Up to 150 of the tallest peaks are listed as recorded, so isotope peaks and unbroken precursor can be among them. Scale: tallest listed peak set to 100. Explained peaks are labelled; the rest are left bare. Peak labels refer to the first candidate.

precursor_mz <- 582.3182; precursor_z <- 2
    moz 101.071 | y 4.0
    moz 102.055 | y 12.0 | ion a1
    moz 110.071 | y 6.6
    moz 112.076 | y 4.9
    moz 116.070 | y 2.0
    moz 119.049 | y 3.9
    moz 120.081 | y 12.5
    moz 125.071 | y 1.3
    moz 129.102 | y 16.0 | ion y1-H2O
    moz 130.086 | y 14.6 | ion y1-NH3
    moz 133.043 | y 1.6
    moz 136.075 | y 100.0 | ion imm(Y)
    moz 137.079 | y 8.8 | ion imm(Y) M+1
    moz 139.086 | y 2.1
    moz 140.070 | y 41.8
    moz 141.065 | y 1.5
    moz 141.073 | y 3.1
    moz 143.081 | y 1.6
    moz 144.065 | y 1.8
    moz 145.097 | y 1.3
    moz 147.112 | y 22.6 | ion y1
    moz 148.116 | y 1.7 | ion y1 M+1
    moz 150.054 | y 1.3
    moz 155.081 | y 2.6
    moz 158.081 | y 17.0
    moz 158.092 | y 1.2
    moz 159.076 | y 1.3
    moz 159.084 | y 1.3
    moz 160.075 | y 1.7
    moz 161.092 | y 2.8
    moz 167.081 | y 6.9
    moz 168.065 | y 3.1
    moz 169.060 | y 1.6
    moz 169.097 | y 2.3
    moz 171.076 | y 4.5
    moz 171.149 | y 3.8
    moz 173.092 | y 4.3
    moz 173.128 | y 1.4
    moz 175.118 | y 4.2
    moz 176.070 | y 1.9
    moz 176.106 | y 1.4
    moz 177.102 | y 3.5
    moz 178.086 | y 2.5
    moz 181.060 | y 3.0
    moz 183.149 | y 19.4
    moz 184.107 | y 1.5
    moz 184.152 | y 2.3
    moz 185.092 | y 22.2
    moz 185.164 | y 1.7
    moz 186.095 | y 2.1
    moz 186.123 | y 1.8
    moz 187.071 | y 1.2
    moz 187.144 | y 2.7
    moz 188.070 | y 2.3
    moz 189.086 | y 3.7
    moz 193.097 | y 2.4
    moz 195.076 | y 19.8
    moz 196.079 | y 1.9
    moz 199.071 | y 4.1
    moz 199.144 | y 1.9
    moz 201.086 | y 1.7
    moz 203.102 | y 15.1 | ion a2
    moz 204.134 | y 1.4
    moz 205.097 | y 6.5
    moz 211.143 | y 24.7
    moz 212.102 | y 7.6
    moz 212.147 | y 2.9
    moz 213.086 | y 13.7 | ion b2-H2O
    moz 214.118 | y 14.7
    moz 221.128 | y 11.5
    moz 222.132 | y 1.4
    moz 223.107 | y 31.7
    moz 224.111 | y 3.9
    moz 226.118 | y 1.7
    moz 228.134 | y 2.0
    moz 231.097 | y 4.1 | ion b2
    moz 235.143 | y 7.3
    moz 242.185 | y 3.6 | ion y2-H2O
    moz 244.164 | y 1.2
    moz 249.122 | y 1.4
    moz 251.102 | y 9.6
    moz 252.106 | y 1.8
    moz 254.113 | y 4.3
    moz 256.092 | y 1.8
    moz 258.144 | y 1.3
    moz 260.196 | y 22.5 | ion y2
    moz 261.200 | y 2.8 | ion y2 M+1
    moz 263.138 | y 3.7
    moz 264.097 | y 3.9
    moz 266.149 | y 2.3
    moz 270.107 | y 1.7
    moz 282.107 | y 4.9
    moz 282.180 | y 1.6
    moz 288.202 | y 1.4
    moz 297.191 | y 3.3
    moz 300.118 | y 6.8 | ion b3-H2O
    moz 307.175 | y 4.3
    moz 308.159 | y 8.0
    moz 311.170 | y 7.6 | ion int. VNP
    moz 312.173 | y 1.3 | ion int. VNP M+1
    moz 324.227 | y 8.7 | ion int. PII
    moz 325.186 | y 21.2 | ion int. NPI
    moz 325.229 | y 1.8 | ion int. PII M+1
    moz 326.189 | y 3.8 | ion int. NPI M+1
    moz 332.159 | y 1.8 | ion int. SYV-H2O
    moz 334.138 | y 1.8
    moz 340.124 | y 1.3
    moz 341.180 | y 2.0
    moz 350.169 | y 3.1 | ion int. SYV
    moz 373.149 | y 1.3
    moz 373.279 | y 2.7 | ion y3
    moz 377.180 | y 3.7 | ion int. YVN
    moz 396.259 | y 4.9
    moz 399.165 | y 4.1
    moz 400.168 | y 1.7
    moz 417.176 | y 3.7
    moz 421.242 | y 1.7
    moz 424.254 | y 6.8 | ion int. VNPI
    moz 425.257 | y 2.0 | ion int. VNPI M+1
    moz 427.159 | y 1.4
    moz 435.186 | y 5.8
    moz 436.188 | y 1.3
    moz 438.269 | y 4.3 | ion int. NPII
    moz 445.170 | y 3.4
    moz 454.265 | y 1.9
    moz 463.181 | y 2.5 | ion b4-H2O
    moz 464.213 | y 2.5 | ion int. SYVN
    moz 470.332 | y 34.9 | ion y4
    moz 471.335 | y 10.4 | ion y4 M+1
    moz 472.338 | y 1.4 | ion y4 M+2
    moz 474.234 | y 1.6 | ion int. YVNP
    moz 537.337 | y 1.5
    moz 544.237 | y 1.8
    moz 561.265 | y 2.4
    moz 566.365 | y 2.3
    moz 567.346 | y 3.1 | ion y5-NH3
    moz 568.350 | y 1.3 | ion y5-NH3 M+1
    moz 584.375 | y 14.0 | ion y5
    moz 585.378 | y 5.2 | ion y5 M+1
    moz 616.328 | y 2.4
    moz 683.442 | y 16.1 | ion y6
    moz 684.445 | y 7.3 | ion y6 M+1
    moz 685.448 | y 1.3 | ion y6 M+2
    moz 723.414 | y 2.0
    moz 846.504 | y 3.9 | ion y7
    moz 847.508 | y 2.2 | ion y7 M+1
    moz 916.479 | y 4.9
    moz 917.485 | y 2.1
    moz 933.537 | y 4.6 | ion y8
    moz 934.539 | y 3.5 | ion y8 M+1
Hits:
#1 ETSYVNPIIK | 99%
Modifications: none | Calculated mass: 1162.6234 Da | Intensity explained: 47% | Bonds covered: 8 of 9 | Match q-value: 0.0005 | Observed mass: 1162.622 Da

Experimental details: The specimen is from Rattus norvegicus. The digest was prepared with trypsin.